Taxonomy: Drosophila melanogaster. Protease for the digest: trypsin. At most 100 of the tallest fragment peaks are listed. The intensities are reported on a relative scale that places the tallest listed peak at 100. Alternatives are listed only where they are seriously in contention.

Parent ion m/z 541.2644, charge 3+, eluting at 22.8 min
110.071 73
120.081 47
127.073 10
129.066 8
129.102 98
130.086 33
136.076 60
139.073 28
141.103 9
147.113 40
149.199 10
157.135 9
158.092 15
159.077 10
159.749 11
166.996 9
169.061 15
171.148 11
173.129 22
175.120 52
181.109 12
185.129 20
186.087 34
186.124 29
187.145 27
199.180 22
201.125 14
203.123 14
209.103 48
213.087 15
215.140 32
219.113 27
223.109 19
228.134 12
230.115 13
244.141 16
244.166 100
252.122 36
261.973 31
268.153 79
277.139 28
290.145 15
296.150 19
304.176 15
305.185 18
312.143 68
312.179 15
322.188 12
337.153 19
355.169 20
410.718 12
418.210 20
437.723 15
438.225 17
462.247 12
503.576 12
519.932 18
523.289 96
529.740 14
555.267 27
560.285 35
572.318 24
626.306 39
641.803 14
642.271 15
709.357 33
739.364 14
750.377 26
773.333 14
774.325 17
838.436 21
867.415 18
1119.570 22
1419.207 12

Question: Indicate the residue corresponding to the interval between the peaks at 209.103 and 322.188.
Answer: Taking the difference yields 113.085, in agreement with leucine or isoleucine (L/I), residue mass 113.084.

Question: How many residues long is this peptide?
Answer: It contains 14 residues.

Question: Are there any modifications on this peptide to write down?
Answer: Yes, record oxidation on M9.

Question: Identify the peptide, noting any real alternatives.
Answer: HALLEADVM[Oxidation]AHQDR
ID confidence: 99%

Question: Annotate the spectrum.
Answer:
* 110.07 = imm H
* 158.09 = y1-NH3
* 175.12 = y1
* 181.11 = a2
* 209.10 = b2
* 290.15 = y2
* 304.18 = b3-H2O
* 322.19 = b3
* 418.21 = y3
* 519.93 = prec-CH4SO^3+
* 529.74 = y9^2+
* 555.27 = y4
* 626.31 = y5
* 641.80 = y11-H2O^2+
* 750.38 = b7
* 773.33 = y6